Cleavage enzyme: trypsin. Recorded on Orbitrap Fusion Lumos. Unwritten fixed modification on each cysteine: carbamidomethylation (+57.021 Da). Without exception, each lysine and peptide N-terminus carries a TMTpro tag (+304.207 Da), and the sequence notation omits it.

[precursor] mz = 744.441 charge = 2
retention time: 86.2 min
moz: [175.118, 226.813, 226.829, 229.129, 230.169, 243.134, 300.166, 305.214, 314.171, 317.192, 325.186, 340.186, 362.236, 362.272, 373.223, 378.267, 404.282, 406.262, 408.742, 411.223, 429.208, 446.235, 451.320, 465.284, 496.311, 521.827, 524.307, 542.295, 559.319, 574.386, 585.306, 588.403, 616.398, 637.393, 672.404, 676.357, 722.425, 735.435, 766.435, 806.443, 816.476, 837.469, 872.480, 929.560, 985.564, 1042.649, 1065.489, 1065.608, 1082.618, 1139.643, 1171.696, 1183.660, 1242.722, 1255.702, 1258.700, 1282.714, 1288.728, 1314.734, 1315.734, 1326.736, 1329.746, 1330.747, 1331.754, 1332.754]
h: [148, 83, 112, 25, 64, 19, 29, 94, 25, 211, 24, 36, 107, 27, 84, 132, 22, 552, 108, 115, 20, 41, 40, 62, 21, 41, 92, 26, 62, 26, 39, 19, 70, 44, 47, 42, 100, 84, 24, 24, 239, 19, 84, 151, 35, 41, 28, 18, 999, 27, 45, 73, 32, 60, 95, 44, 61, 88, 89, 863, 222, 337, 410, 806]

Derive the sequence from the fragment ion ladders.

The precursor at m/z 744.441 with charge 2+ has a neutral mass of 1486.867 Da.

We read the y series from the C-terminus, starting from water plus a proton (19.018):
y1 175.118: +156.100 = R
y3 317.192: +142.074 = a mass that would fit A + A
y4 446.235: +129.043 = E
y5 559.319: +113.084 = L/I
y6 672.404: +113.085 = L/I
y8 872.480: +200.076 = a gap, perhaps A + E
y9 985.564: +113.084 = L/I
y10 1082.618: +97.054 = P
Taking the last y ion from MH+ leaves 405.26 = T with the terminal +304.21

b series, N-terminal end first, starting from the mass of a proton (1.007):
b1 406.262: +405.255 = T with the terminal +304.21
b3 616.398: +210.136 = a gap, perhaps L/I + P
b5 816.476: +200.078 = a gap, perhaps A + E
b6 929.560: +113.084 = L/I
b7 1042.649: +113.089 = L/I
b8 1171.696: +129.047 = E
b9 1242.722: +71.026 = A
Between the last b ion and the whole peptide (MH+ - H2O): 227.14 = a gap, perhaps A + R, or L/I + N, or Q + V

The complement of y 175.118 lies 71.04 from b 1242.722: A

From these steps alone: TPL<200.078>LLEAAR. Any L could be I.

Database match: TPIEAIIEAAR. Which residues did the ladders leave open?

200.078 Da is EA, whose residues add up to 200.080.
The peptide's calculated mass is 1486.868 Da.

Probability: 0.99
Ion assignments:
175.118 y1+
317.192 y3+
446.235 y4+
559.319 y5+
672.404 y6+
872.480 y8+
985.564 y9+
1082.618 y10+
406.262 b1+
616.398 b3+
816.476 b5+
929.560 b6+
1042.649 b7+
1171.696 b8+
1242.722 b9+
229.129 y2-NH3+
300.166 y3-NH3+
429.208 y4-NH3+
542.295 y5-NH3+
378.267 a1+
588.403 a3+
735.435 prec-H2O++
314.171 IEA internal
340.186 PIE internal
411.223 PIEA internal
524.307 PIEAI internal
637.393 PIEAII internal
305.214 whole tag